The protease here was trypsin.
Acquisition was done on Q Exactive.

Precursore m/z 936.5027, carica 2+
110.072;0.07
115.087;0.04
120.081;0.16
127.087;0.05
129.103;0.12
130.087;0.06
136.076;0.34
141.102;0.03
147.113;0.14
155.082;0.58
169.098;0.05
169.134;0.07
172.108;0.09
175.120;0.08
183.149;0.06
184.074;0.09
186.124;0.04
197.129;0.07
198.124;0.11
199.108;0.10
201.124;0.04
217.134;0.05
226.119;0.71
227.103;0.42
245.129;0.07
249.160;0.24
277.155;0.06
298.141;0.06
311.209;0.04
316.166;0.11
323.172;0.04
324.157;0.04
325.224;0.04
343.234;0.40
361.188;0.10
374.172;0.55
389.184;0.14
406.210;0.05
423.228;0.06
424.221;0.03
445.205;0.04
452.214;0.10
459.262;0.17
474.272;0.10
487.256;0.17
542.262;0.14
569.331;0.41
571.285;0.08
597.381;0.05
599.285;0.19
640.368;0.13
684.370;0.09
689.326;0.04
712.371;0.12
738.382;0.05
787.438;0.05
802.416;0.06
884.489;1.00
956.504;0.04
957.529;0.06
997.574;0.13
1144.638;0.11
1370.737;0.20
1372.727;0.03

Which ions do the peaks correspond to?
{"147.113": "y1+", "343.234": "y3+", "569.331": "y5+", "640.368": "y6+", "787.438": "y7+", "884.489": "y8+", "997.574": "y9+", "1144.638": "y10+", "1370.737": "y12+", "277.155": "b2+", "129.103": "y1-H2O+", "130.087": "y1-NH3+", "325.224": "y3-H2O+", "249.160": "a2+", "226.119": "int. PGA", "298.141": "int. APE", "316.166": "int. PFA", "323.172": "int. PGAP", "324.157": "int. PEP", "374.172": "int. PEF", "452.214": "int. PGAPE", "487.256": "int. PEFI", "542.262": "int. PFAPE", "599.285": "int. PGAPEF", "120.081": "F immonium", "136.076": "Y immonium"}

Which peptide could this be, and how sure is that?
YLPGAPEFIPFAPEPVK (confidence 0.99)

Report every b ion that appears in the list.
b2.

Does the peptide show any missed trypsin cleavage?
It has none.

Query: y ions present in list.
y1, y3, y5, y6, y7, y8, y9, y10 and y12.

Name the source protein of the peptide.
Serine--tRNA ligase, cytoplasmic (NCU01443, Q7RWF9), residues 424 to 440.